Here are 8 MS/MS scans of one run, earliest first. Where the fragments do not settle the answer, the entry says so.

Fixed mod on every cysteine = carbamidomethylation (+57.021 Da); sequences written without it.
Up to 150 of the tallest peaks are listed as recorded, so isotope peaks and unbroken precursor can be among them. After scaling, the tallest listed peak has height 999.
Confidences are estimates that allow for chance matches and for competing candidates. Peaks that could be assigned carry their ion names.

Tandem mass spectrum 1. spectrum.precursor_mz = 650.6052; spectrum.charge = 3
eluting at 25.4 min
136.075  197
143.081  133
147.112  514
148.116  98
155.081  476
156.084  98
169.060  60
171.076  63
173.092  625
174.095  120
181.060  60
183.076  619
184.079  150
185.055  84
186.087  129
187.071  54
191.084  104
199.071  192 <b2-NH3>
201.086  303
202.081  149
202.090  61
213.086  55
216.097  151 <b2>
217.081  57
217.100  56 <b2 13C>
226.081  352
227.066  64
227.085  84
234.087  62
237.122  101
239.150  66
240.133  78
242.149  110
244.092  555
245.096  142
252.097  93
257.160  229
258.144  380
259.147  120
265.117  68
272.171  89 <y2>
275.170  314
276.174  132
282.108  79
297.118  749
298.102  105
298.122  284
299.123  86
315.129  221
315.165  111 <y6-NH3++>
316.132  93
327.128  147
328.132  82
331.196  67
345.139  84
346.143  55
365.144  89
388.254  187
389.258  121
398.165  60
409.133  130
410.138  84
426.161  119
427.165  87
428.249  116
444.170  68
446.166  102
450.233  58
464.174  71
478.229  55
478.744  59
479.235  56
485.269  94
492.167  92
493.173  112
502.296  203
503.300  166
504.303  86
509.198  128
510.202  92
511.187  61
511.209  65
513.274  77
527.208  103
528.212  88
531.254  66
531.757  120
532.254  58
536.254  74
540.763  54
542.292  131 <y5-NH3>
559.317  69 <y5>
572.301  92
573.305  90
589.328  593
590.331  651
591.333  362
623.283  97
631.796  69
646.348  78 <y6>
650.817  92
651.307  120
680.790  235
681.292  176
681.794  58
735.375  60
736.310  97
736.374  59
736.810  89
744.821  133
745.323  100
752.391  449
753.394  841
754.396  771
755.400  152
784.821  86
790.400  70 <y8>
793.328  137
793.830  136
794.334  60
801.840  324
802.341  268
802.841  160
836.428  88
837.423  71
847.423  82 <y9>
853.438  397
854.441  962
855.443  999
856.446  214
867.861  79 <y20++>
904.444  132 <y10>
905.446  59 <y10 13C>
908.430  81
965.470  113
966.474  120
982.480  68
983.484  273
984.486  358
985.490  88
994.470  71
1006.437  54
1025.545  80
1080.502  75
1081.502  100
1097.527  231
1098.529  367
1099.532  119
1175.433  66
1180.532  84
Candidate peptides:
1. QSDGDGGGGGEEGGGSSSSLPR - 80%
2. anything else - 20%
Measured neutral mass: 1948.794 Da

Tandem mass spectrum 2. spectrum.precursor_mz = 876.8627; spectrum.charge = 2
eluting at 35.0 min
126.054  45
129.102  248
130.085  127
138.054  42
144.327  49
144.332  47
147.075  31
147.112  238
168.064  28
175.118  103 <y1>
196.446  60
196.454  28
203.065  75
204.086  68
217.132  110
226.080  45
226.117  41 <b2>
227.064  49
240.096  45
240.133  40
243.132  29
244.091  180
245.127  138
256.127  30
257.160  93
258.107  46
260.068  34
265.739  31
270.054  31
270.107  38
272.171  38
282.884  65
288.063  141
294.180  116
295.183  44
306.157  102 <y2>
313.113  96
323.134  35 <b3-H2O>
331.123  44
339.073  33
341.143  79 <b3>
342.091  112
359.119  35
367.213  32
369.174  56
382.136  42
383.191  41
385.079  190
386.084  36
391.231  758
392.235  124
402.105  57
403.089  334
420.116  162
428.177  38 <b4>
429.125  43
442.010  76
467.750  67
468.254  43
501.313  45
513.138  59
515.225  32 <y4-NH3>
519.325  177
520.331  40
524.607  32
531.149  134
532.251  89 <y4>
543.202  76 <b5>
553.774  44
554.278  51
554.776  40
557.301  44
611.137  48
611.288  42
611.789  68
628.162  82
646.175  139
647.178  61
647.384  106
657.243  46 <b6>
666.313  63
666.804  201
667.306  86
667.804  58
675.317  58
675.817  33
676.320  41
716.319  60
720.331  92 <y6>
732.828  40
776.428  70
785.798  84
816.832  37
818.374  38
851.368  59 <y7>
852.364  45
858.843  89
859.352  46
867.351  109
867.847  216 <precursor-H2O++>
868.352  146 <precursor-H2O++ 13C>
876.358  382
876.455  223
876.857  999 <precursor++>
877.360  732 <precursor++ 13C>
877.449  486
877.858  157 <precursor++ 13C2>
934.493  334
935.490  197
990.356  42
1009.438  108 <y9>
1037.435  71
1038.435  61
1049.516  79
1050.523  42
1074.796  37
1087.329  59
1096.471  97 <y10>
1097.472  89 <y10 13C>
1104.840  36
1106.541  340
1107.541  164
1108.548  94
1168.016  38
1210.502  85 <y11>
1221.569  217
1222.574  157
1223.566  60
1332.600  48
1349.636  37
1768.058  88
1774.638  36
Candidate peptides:
1. KN[Ammonia-loss]DSDNSGTMSTPEMR - 35%
2. anything else - 65%
Measured neutral mass: 1751.711 Da

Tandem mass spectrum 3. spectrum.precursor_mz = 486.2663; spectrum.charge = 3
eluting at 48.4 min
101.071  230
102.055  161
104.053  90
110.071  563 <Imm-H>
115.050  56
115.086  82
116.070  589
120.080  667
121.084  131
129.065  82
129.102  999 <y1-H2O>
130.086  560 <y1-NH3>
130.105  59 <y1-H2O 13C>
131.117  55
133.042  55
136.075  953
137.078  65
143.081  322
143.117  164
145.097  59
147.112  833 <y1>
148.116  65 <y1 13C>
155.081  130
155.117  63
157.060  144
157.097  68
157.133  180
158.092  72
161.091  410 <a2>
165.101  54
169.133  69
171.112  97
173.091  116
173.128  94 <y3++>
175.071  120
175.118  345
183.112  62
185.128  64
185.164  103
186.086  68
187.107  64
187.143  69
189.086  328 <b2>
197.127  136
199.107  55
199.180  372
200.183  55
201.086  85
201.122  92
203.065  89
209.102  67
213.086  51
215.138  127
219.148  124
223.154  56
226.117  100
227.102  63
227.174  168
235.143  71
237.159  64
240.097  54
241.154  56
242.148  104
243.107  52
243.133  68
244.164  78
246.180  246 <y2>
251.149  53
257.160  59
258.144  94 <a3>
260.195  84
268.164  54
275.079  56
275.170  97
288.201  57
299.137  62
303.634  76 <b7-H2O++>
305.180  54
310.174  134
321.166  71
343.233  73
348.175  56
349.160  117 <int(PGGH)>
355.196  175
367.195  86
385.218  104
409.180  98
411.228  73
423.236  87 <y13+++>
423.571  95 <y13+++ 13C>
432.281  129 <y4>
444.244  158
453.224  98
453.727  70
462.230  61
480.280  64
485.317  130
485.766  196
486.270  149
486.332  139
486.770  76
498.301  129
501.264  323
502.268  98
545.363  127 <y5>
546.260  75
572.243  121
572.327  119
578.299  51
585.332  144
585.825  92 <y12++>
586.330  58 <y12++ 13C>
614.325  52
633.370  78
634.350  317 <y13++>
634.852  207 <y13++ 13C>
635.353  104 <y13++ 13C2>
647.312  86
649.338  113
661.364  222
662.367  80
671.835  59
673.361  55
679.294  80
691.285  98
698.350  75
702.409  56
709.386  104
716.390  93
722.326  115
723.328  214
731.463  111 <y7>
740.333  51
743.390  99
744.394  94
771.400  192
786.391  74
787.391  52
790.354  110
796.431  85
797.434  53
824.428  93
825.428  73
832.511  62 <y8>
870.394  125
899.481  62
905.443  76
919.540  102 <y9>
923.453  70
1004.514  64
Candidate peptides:
1. STPGGHSTSVLSVVK picked at isotope +1 - 99%
Molecular formula: C62H106N18O22
Measured neutral mass: 1455.777 Da (M+1 peak)
Residues whose order the peaks leave open: S1-T2, G4-H6, S9-V10

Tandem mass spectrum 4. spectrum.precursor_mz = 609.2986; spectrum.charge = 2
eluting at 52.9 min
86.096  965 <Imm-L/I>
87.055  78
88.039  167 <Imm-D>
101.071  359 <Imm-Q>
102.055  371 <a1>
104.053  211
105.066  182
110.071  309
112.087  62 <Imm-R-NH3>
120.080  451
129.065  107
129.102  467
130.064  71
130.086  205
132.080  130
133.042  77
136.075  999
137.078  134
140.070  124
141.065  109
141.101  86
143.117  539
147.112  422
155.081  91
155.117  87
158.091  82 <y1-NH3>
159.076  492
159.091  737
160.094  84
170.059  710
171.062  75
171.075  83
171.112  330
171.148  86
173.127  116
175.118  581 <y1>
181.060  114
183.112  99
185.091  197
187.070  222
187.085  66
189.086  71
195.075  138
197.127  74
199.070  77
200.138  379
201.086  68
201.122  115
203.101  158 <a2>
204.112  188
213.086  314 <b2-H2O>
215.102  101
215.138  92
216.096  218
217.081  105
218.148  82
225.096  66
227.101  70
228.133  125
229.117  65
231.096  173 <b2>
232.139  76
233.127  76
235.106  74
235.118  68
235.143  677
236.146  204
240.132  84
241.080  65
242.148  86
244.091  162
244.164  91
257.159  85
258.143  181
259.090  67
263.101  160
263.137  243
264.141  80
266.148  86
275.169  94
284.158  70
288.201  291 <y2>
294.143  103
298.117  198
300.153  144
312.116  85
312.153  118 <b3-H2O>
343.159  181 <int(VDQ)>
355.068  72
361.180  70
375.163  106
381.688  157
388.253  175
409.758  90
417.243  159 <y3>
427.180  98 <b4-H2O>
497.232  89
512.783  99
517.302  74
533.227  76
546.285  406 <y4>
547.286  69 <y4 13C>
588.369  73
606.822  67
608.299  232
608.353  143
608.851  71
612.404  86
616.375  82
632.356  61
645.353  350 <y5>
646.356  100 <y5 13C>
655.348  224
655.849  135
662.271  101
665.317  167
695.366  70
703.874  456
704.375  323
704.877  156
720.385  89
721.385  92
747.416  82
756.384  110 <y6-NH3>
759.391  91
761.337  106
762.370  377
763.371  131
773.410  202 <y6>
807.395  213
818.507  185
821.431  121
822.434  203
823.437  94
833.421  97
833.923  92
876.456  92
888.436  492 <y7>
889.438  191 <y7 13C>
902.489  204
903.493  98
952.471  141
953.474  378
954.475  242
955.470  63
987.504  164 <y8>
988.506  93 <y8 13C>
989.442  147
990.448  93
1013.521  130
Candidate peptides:
1. ETVDQVEELR - 90%
Molecular formula: C50H84N14O21
Measured neutral mass: 1216.583 Da
Residues whose order the peaks leave open: E1-T2

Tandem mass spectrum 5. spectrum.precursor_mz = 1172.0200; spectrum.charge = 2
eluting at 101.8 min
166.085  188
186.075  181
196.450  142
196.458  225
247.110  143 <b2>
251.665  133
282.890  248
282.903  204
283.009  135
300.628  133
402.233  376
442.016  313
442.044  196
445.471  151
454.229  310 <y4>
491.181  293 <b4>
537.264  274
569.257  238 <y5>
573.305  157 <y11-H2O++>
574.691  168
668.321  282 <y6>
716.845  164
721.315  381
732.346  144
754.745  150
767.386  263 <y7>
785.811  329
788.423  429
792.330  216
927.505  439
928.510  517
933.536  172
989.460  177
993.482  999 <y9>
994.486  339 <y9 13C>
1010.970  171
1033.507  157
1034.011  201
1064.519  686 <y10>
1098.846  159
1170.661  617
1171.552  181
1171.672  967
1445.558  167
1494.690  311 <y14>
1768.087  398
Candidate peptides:
1. VM[Oxidation]EDVEEDESVAPEVVDSYGK picked at isotope +1 - 90%
Molecular formula: C98H152N22O42S
Measured neutral mass: 2342.025 Da (M+1 peak)
Residues whose order the peaks leave open: V1-M2, E3-D4, V5-E7, D8-V11, P13-E14, S18-K21

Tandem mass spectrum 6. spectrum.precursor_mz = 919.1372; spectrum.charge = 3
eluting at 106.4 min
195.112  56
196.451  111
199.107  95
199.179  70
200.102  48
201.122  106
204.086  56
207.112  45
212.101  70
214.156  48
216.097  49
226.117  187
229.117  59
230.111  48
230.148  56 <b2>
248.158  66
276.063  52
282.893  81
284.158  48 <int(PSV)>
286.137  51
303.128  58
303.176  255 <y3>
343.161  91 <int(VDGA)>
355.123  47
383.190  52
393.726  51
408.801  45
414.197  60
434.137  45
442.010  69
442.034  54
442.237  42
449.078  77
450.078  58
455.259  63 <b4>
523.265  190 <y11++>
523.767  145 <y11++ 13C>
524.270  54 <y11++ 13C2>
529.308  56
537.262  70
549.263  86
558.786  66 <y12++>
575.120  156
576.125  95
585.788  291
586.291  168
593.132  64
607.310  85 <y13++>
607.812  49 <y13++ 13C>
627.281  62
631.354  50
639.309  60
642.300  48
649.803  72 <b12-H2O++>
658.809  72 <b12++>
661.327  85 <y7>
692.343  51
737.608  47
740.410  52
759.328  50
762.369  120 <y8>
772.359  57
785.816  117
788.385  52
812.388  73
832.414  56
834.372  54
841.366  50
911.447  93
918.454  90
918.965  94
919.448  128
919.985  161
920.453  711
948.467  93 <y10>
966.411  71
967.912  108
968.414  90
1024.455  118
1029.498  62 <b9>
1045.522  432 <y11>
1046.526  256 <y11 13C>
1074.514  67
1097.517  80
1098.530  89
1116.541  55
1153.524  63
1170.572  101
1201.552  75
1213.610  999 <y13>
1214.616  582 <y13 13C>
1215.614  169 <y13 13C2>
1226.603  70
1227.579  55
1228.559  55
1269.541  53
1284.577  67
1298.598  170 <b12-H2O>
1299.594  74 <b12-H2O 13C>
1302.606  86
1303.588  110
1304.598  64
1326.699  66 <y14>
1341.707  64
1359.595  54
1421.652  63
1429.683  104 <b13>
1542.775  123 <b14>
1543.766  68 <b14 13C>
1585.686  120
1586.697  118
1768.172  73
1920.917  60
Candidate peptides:
1. KTPQPSQFDAESILPAPSVTGSVDGAR - 90%
Molecular formula: C119H191N33O42
Measured neutral mass: 2754.390 Da
Residues whose order the peaks leave open: K1-T2, P3-Q4, P5-D9, A10-S12, S18-V19, G21-D24, G25-R27

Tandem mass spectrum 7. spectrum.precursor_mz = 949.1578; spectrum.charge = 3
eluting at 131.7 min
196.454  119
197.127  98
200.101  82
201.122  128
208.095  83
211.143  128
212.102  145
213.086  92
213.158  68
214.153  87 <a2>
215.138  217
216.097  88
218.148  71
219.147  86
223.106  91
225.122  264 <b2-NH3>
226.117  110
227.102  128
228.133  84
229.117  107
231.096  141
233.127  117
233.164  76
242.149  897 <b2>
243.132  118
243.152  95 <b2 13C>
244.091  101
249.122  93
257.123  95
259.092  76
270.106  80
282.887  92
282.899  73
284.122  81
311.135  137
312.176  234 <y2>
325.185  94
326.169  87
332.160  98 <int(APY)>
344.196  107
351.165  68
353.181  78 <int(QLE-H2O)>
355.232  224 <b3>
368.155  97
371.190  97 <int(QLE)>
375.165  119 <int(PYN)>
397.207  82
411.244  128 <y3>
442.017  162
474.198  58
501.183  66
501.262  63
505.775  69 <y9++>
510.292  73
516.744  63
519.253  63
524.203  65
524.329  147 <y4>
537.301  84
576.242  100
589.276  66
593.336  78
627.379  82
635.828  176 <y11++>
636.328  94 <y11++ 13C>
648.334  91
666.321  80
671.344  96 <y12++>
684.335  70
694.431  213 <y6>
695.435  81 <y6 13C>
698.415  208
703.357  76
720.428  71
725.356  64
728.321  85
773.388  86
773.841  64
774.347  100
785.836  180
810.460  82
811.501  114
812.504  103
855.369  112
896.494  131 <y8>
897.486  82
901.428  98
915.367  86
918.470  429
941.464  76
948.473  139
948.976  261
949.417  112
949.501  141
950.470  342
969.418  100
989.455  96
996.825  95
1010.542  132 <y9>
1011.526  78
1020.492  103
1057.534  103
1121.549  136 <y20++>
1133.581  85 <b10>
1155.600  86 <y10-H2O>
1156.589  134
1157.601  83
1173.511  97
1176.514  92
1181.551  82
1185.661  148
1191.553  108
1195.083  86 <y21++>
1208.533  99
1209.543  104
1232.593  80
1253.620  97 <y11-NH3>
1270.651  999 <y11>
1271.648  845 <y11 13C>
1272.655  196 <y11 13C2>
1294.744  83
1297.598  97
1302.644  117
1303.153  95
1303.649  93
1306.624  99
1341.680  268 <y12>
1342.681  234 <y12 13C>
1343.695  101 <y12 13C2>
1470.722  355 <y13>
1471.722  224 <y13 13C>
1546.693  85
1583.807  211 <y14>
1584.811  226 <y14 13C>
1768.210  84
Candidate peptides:
1. IQLTFETTAQQLEAPYNSDAVLVHR picked at isotope +1 - 99%
Molecular formula: C126H198N34O41
Measured neutral mass: 2844.452 Da (M+1 peak)
Residues whose order the peaks leave open: I1-Q2, E6-Q10, P15-Y16, S18-D19, A20-V21, H24-R25

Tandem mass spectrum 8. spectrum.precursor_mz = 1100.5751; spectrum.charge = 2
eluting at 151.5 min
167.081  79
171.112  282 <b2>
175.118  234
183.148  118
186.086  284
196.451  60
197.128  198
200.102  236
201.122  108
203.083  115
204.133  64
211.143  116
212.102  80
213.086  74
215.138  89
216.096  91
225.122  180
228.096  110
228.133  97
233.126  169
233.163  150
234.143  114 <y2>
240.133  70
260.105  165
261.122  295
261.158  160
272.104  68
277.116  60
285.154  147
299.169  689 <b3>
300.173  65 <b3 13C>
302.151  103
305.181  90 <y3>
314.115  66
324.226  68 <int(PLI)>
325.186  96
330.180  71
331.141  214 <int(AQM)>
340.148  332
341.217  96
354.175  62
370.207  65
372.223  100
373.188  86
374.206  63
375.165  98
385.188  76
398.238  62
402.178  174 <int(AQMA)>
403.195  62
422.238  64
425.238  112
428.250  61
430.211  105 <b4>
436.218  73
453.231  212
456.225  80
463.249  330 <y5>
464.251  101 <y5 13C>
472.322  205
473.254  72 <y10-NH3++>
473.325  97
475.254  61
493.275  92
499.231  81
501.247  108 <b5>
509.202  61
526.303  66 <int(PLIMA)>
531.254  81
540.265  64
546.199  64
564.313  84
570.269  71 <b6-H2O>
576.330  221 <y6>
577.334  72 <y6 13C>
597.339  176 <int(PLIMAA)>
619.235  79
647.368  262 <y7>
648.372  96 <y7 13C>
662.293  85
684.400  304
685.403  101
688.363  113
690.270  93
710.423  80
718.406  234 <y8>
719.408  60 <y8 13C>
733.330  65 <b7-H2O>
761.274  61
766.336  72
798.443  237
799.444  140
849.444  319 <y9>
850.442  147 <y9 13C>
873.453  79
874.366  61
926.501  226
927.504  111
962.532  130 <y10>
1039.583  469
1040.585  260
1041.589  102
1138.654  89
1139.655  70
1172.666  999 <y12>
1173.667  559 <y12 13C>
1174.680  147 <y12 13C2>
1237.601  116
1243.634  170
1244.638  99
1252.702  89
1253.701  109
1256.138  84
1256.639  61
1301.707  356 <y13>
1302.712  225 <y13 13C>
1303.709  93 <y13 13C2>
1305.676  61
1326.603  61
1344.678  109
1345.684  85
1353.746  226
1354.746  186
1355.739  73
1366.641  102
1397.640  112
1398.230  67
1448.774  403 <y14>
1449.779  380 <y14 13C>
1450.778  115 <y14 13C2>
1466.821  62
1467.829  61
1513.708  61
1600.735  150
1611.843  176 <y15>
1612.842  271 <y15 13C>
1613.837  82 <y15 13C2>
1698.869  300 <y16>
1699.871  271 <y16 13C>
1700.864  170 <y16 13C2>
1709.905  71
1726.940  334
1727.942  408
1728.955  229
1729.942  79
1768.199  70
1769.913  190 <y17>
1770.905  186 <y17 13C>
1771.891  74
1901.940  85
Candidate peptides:
1. VAQMASYFEPLIMAAIGTASK picked at isotope +1 - 90%
Molecular formula: C99H159N23O29S2
Measured neutral mass: 2199.136 Da (M+1 peak)
Residues whose order the peaks leave open: V1-A2, P10-L11, G17-T18, S20-K21

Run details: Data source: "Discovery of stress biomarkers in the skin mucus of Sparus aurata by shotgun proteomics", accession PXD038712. The sample was obtained from Sparus aurata. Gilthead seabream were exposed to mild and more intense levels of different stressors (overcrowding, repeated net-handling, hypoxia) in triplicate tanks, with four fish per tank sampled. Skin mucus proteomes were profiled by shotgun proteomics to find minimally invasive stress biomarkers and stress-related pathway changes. Recorded for this sample: material: skin mucus; treatment: hypoxia. Digestion: trypsin. Source instrument: Q Exactive.